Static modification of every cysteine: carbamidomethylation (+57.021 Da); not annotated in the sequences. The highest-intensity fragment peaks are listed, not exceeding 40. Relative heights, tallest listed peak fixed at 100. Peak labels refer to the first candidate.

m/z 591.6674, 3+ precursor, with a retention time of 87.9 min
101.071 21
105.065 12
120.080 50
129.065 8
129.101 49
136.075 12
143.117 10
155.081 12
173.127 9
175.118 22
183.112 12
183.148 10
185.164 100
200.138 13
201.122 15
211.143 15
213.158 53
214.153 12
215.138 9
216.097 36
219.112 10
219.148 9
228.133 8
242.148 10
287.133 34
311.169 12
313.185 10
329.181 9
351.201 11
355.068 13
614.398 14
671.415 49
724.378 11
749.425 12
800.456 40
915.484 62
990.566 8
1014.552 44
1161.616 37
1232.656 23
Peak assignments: 175.118 -> y_1, 614.398 -> y_5, 671.415 -> y_6, 800.456 -> y_7, 915.484 -> y_8, 1014.552 -> y_9, 1161.616 -> y_10, 1232.656 -> y_11, 724.378 -> y_13^2, 213.158 -> b_2, 200.138 -> y_3-NH3^2, 185.164 -> a_2, 155.081 -> int GP, 173.127 -> int IS-CO, 183.112 -> int IS-H2O, 201.122 -> int IS, 215.138 -> int TL, 216.097 -> int SQ, 219.112 -> int AF, 287.133 -> int SQA, 311.169 -> int ISQ-H2O, 329.181 -> int ISQ, 101.071 -> imm Q, 120.080 -> imm F
Sequence: LVISQAFVDEGPTLKR, 0.99
Modified residues: none; Molecular formula: C80H133N21O24; Calculated mass: 1771.9832 Da; Precursor error: -1.6 ppm; Share of listed intensity explained: 77%; Bond coverage: 10 of 15; Protein match: Large ribosomal subunit protein uL22 (rplV, P42060); Species: Bacillus subtilis; Residues whose order the peaks leave open: L1-V2, S4-Q5, P12-K15

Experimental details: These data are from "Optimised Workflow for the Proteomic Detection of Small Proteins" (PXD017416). In terms of species, the sample is from Bacillus subtilis subsp. subtilis str. 168. Sample details: strain: 168 trp+; material: cells (intracellular proteins); extract: Lys-C digest; method: Q Exactive, HCD. The experiment used HCD for fragmentation.